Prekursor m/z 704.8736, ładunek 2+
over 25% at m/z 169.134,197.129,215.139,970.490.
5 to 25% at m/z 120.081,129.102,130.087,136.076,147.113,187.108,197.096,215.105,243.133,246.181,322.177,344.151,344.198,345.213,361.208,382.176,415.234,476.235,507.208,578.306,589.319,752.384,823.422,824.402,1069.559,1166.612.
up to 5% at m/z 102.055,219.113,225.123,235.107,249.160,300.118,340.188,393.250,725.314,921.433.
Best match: ELPVFAYIDDVK
Conf.: confident, 99%
Next best: n/a
PTMs: none | Backbone bonds with an ion: 10 of 11 | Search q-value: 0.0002 | Source protein: COP9/Signalosome and eIF3 complex-shared subunit 1 (cif-1, Q94261) | Taxon: Caenorhabditis elegans | Residues the ladder does not order: E1-L2
Peak labels: {"102.06": "a1", "120.08": "imm F", "129.10": "y1-H2O", "130.09": "y1-NH3", "136.08": "imm Y", "147.11": "y1", "169.13": "internal PV-CO", "187.11": "internal DV-CO", "197.13": "internal PV", "215.11": "internal DV", "215.14": "a2", "219.11": "internal FA", "225.12": "b2-H2O", "235.11": "internal AY", "243.13": "b2", "246.18": "y2", "322.18": "b3-H2O", "340.19": "b3", "344.20": "internal PVF", "361.21": "y3", "382.18": "internal FAY", "415.23": "internal PVFA", "476.24": "y4", "507.21": "internal YIDD", "589.32": "y5", "752.38": "y6", "823.42": "y7", "970.49": "y8", "1069.56": "y9", "1166.61": "y10"}

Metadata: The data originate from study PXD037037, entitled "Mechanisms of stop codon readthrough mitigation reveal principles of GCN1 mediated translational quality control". The study's record names Caenorhabditis elegans and Homo sapiens. The peptides come from proteins digested with trypsin. Run on Q Exactive HF, fragmented with HCD.